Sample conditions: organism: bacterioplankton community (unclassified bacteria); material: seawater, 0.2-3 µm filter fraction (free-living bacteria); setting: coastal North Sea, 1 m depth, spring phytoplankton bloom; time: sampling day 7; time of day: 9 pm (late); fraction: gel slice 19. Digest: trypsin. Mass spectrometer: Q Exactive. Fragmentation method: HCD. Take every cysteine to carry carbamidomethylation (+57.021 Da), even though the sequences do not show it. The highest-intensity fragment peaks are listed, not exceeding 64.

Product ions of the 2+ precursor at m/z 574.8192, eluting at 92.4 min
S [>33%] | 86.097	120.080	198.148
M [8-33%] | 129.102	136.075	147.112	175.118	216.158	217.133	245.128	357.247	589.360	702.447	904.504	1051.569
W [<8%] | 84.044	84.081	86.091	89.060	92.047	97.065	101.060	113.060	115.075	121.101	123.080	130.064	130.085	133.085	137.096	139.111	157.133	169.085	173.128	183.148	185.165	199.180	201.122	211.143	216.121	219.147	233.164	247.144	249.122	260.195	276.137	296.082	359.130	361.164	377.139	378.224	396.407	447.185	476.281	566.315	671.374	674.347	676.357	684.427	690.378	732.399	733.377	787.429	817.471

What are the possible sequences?
PFSDIITSIR, probability 99%

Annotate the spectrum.
- 86.097: imm(L/I)
- 120.080: imm(F)
- 175.118: y1+
- 217.133: a2+
- 245.128: b2+
- 447.185: b4+
- 476.281: y4+
- 589.360: y5+
- 684.427: y6-H2O+
- 702.447: y6+
- 817.471: y7+
- 904.504: y8+
- 1051.569: y9+

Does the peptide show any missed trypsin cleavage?
None were missed.

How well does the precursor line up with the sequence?
The calculated value is m/z 574.8191, and the resulting error is +0.1 ppm.